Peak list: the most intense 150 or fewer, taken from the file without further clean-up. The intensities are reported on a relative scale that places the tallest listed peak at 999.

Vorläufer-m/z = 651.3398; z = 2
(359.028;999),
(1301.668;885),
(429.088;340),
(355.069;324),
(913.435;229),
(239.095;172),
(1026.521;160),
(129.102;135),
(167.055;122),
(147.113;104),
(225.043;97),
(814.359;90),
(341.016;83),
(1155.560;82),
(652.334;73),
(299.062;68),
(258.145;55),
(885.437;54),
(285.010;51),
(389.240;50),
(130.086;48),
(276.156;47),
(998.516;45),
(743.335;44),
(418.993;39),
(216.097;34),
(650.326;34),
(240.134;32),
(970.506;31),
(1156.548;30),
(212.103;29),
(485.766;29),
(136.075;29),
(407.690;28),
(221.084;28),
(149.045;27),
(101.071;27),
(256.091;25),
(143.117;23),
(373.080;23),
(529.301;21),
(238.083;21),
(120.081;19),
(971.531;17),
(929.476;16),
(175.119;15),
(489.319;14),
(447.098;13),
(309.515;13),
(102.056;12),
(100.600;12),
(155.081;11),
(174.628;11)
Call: (+27.99)-TDRVNEAVLEK
Match probability: 45%
Other candidates: T(+27.99)DRVNEAVLEK, probability 25%; something else, probability 30%
The site of the modification is ambiguous.
Measured neutral mass: 1300.665 Da
Fragment matches for the leading candidate:
ion	m/z
a1	102.056
y1-H2O	129.102
y1-NH3	130.086
y1	147.113
y2-H2O	258.145
y2	276.156
y3	389.240
b7^2	407.690
y9^2	529.301
b6	743.335
b7	814.359
a8	885.437
b8	913.435
b9	1026.521
b10	1155.560
prec	1301.668

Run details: Organism(s): Flavobacterium johnsoniae. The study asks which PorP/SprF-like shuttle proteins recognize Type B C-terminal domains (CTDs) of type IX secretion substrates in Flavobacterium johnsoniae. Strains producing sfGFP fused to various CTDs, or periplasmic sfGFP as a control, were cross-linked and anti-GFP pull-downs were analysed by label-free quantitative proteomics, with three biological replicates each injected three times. Experimental condition: strain: CJ1827 (streptomycin-resistant derivative of ATCC 17061); material: cell lysate; medium: Casitone Yeast Extract (CYE); extract: anti-GFP co-immunoprecipitation after DSSO cross-linking. Enzyme used for proteolysis: trypsin. The peptides were measured on Q Exactive Plus. Where isotope peaks gave a fragment's charge, it was converted to its singly charged m/z.